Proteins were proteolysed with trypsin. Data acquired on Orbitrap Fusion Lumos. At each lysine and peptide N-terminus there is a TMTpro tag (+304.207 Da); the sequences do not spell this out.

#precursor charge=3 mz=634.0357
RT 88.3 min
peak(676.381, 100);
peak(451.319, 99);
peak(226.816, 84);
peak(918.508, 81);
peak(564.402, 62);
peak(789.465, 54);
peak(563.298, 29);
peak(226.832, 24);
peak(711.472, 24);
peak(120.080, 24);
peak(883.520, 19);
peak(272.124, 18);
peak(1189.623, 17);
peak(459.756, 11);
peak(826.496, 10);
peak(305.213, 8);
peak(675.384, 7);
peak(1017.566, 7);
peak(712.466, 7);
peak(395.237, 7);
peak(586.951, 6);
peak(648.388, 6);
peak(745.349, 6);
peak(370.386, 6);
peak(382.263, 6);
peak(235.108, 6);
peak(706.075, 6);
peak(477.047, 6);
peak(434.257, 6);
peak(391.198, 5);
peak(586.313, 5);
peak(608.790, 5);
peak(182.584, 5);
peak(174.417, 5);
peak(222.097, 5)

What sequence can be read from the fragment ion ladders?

The 3+ precursor ion, m/z 634.0357, has neutral mass 1899.085 Da.

We read the y series from the C-terminus, starting from water plus a proton (19.018):
y1 451.319: +432.301 = K(+304.21)
y2 564.402: +113.083 = L/I
y3 711.472: +147.070 = F
y4 826.496: +115.024 = D
y5 883.520: +57.024 = G
Remainder from the last y ion to MH+: 1016.57 = unidentified residues

b series, reading in from the N-terminus, initial value a proton (1.007):
b1 434.257: +433.250 = E with the terminal +304.21
b2 563.298: +129.041 = maybe E
b3 676.381: +113.083 = L/I
b4 789.465: +113.084 = L/I
b5 918.508: +129.043 = E
b ion 1189.623: +271.115 = perhaps D + R (order unknown)
Between the last b ion and the whole peptide (MH+ - H2O): 692.46 = unidentified residues

From b 918.508, y 883.520 and the neutral mass: 99.07 = V

Reading, N- to C-terminus: E[129.041 Da]LLEVGDFLK (unresolved stretches are given as masses). L = Leu or Ile.

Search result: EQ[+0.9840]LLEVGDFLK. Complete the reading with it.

129.041: Q[+0.9840], 129.043 by calculation
Calculated mass 1899.085 Da; observed 1899.085 Da.

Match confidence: almost certain
Fragment annotation:
ion	m/z
y1 +K	451.319
y2 +L	564.402
y3 +F	711.472
y4 +D	826.496
y5 +G	883.520
b1 +E	434.257
b2 +Q[+0.9840]	563.298
b3 +L	676.381
b4 +L	789.465
b5 +E	918.508
b8 +VGD	1189.623
a3	648.388
int(VGD)	272.124
immonium F	120.080
intact tag	305.213